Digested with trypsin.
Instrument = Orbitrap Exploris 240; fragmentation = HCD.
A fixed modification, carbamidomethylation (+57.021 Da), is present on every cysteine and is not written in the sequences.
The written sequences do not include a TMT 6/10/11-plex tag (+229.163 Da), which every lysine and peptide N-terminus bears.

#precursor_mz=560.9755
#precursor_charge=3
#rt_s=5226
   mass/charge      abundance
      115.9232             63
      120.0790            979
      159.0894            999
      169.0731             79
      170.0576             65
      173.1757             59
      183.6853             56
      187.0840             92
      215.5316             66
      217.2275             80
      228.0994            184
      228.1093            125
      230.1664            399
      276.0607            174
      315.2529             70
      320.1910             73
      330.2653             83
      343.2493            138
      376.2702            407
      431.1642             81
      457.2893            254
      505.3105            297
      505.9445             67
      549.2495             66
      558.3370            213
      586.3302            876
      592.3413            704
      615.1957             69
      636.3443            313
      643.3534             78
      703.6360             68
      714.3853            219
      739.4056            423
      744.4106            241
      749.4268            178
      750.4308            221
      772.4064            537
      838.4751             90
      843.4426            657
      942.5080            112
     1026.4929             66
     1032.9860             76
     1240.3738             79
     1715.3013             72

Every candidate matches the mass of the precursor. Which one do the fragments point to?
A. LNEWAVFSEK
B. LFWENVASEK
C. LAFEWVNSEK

A: LNEWAVFSEK.

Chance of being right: 99%
Assignments:
m/z 159.09: W immonium
m/z 120.08: F immonium
m/z 586.33: b3+
m/z 592.34: y3+
m/z 843.44: b5+
m/z 772.41: b4+
m/z 739.41: y4+
m/z 376.27: y1+
m/z 230.17: cleaved tag
m/z 505.31: y2+
m/z 457.29: b2+
m/z 744.41: a4+
m/z 558.34: a3+
m/z 343.25: b1+
m/z 942.51: b6+
m/z 838.48: y5+
m/z 315.25: a1+